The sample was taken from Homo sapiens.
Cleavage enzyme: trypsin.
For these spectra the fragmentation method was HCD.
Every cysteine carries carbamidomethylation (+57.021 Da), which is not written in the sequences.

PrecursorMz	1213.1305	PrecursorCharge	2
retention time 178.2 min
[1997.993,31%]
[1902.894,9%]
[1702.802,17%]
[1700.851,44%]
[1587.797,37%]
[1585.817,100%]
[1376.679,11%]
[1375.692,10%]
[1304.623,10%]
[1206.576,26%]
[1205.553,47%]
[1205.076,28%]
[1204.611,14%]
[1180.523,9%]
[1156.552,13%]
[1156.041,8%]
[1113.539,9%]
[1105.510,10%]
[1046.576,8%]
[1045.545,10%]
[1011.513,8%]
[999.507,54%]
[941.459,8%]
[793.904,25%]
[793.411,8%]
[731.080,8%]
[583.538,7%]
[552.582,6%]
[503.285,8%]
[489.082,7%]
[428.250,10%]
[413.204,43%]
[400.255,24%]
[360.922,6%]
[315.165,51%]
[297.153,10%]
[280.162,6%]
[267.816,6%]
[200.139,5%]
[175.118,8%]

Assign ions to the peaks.
175.118 y1 | 503.285 y4 | 1045.545 y8 | 1205.553 y9 | 1304.623 y10 | 1375.692 y11 | 1585.817 y13 | 793.411 y13^2+ | 1700.851 y14 | 1997.993 y17 | 999.507 y17^2+ | 315.165 b3 | 428.250 b4 | 297.153 b3-H2O | 400.255 a4 | 1204.611 precursor-NH3^2+ | 413.204 PTVD internal

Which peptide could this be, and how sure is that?
  LSNLPTVDPIAVCHELYNTIR (99%)

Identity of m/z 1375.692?
The ion y11 gives the peak at m/z 1375.692; it corresponds to the last 11 residues (AVCHELYNTIR), charge 1+.

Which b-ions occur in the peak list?
b3 and b4.

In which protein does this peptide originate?
Protein polybromo-1 (PBRM1, Q86U86), residues 38 to 58.

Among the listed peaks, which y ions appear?
y1, y4, y8, y9, y10, y11, y13, y14 and y17.